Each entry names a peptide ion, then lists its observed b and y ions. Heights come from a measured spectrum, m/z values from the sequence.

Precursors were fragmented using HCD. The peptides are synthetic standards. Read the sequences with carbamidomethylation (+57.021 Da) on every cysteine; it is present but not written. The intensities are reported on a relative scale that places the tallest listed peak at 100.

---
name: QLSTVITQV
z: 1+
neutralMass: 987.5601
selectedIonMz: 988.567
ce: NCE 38
ions:
- {Mz: 242.150, relInt: 100, label: "b2"}
- {Mz: 246.145, relInt: 8, label: "y2"}
- {Mz: 329.182, relInt: 34, label: "b3"}
- {Mz: 347.193, relInt: 8, label: "y3"}
- {Mz: 430.230, relInt: 16, label: "b4"}
- {Mz: 529.298, relInt: 11, label: "b5"}

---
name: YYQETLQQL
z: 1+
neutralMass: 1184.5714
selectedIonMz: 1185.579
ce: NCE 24
ions:
- {Mz: 260.160, relInt: 8, label: "y2"}
- {Mz: 388.219, relInt: 23, label: "y3"}
- {Mz: 455.193, relInt: 12, label: "b3"}
- {Mz: 501.303, relInt: 11, label: "y4"}
- {Mz: 584.235, relInt: 20, label: "b4"}
- {Mz: 602.351, relInt: 23, label: "y5"}
- {Mz: 685.283, relInt: 31, label: "b5"}
- {Mz: 731.393, relInt: 12, label: "y6"}
- {Mz: 798.367, relInt: 75, label: "b6"}
- {Mz: 859.452, relInt: 18, label: "y7"}
- {Mz: 926.425, relInt: 88, label: "b7"}
- {Mz: 1054.484, relInt: 100, label: "b8"}

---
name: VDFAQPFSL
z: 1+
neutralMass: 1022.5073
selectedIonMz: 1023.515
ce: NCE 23
ions:
- {Mz: 215.103, relInt: 1, label: "b2"}
- {Mz: 219.134, relInt: 1, label: "y2"}
- {Mz: 362.171, relInt: 6, label: "b3"}
- {Mz: 366.202, relInt: 1, label: "y3"}
- {Mz: 433.208, relInt: 9, label: "b4"}
- {Mz: 463.255, relInt: 100, label: "y4"}
- {Mz: 561.267, relInt: 44, label: "b5"}
- {Mz: 591.314, relInt: 11, label: "y5"}
- {Mz: 658.320, relInt: 4, label: "b6"}
- {Mz: 662.351, relInt: 2, label: "y6"}
- {Mz: 805.388, relInt: 11, label: "b7"}
- {Mz: 809.419, relInt: 2, label: "y7"}
- {Mz: 892.420, relInt: 12, label: "b8"}
- {Mz: 924.446, relInt: 1, label: "y8"}

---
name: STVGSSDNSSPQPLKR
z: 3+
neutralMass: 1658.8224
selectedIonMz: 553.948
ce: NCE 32
ions:
- {Mz: 175.119, relInt: 9, label: "y1"}
- {Mz: 189.087, relInt: 23, label: "b2"}
- {Mz: 257.179, relInt: 1, label: "y4++"}
- {Mz: 288.155, relInt: 1, label: "b3"}
- {Mz: 303.214, relInt: 3, label: "y2"}
- {Mz: 345.177, relInt: 1, label: "b4"}
- {Mz: 369.735, relInt: 7, label: "y6++"}
- {Mz: 413.251, relInt: 2, label: "y7++"}
- {Mz: 416.298, relInt: 1, label: "y3"}
- {Mz: 456.767, relInt: 2, label: "y8++"}
- {Mz: 513.351, relInt: 26, label: "y4"}
- {Mz: 513.788, relInt: 10, label: "y9++"}
- {Mz: 571.302, relInt: 7, label: "y10++"}
- {Mz: 614.818, relInt: 14, label: "y11++"}
- {Mz: 641.409, relInt: 3, label: "y5"}
- {Mz: 658.334, relInt: 22, label: "y12++"}
- {Mz: 686.844, relInt: 100, label: "y13++"}
- {Mz: 736.379, relInt: 50, label: "y14++"}
- {Mz: 738.462, relInt: 41, label: "y6"}
- {Mz: 786.902, relInt: 1, label: "y15++"}
- {Mz: 825.494, relInt: 13, label: "y7"}
- {Mz: 912.526, relInt: 9, label: "y8"}
- {Mz: 922.375, relInt: 1, label: "b10"}
- {Mz: 1026.569, relInt: 5, label: "y9"}
- {Mz: 1141.596, relInt: 2, label: "y10"}
- {Mz: 1228.628, relInt: 1, label: "y11"}
- {Mz: 1315.660, relInt: 1, label: "y12"}
- {Mz: 1372.682, relInt: 1, label: "y13"}